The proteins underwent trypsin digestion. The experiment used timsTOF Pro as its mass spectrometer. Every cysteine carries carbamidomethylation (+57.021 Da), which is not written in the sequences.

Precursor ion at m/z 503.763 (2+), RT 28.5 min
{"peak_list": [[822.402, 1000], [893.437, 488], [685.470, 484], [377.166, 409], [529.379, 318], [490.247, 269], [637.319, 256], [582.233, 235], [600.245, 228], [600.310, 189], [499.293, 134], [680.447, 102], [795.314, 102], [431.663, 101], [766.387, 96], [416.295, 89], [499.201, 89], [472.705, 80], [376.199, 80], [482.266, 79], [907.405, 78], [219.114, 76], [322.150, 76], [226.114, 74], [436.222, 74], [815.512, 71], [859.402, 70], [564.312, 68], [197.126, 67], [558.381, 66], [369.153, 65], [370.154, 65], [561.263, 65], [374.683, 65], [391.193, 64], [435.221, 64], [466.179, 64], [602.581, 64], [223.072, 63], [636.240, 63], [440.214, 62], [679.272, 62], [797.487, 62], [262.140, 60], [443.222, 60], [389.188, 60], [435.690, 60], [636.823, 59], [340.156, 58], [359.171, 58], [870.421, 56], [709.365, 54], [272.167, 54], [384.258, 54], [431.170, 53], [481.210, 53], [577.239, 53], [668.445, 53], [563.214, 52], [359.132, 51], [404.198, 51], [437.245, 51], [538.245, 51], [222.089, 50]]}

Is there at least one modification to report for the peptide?
Nope.

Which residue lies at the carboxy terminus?
K, lysine.

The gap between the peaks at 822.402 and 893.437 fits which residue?
Measured gap 71.035 versus residue mass 71.037: a match to alanine (A).

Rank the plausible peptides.
- LAGGAFIDDK (prob. 99%)

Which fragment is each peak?
262.140  y2+
377.166  y3+
490.247  y4+
637.319  y5+
822.402  y8+
893.437  y9+
374.683  y7-NH3++
Likely also present: HTEMTPEGVLLRK, 3+, precursor 504.27. Ions: y3+ 416.295, b4+ 499.201, y4+ 529.379, b5+ 600.245, y6+ 685.470